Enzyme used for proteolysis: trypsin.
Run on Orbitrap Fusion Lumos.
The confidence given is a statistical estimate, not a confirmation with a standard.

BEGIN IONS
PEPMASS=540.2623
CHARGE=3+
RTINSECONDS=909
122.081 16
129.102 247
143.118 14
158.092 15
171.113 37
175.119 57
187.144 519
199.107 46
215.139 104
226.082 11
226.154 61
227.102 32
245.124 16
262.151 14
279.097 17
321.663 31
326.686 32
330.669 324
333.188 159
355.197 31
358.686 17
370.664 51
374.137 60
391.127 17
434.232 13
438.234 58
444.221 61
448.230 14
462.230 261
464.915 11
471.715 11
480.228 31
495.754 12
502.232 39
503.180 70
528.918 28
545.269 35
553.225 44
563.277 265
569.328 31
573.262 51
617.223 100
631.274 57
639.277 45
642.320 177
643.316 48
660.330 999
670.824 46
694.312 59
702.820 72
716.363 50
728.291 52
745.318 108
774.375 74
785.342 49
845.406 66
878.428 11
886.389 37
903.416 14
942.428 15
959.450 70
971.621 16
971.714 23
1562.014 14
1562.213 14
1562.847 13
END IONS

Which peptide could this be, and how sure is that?
1) TLKPEM(ox)ENPTEASR, probability 0.99

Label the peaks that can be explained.
158.092 is y1-NH3, 171.113 is internal-PT-CO, 175.119 is y1, 187.144 is a2, 199.107 is internal-PT, 215.139 is b2, 226.154 is internal-KP, 227.102 is internal-PE, 245.124 is y2-NH3, 262.151 is y2, 321.663 is y6-H2O++, 330.669 is y6++, 333.188 is y3, 355.197 is internal-KPE, 358.686 is b6++, 374.137 is internal-PEM(ox), 391.127 is internal-M(ox)EN, 444.221 is y4-H2O, 462.230 is y4, 471.715 is b8-NH3++, 480.228 is b8++, 502.232 is internal-KPEM(ox), 503.180 is internal-PEM(ox)E, 545.269 is y5-H2O, 563.277 is y5, 569.328 is b5, 617.223 is internal-PEM(ox)EN, 642.320 is y6-H2O, 660.330 is y6, 670.824 is y12-CH4SO++, 694.312 is y12-NH3++, 702.820 is y12++, 716.363 is b6, 774.375 is y7, 845.406 is b7, 886.389 is y8-NH3, 903.416 is y8, 942.428 is b8-NH3, 959.450 is b8

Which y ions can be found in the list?
y1, y2, y3, y4, y5, y6, y7, y8 and y12.